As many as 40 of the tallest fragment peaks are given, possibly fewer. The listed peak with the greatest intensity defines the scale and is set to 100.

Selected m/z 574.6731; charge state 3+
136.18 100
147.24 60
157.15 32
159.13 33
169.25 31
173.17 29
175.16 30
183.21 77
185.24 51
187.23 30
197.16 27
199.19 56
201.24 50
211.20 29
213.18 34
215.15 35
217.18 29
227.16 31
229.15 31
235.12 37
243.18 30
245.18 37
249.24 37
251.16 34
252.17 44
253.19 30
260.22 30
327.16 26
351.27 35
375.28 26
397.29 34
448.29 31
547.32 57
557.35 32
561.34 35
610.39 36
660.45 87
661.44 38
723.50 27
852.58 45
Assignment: LPVHNVPIELVNHLK (very high, 99%)
Modifications: none; Elemental formula: C80H132N22O20; Calculated mass: 1720.9988 Da; Mass error: -0.8 ppm; Intensity explained: 33%; Cleavages seen: 9 of 14; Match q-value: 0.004; Source protein: Lipid scramblase CLPTM1L (726579, A0A7M7G8P2); Taxon: Apis mellifera; Measured neutral mass: 1720.997 Da; Residues the ladder does not order: L1-P2, V3-N5, P7-I8, V11-N12
Annotation: 147.24: y1, 260.22: y2, 397.29: y3, 610.39: y5, 723.50: y6, 852.58: y7, 211.20: b2, 561.34: b5, 660.45: b6, 243.18: y2-NH3, 183.21: a2, 661.44: b6 M+1

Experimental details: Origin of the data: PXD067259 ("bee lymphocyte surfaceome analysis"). Sample from Apis mellifera. Proteins were cut into peptides with trypsin. MS instrument: Orbitrap Exploris 240 | fragmentation: HCD. Fragment tolerance: 0.5 m/z.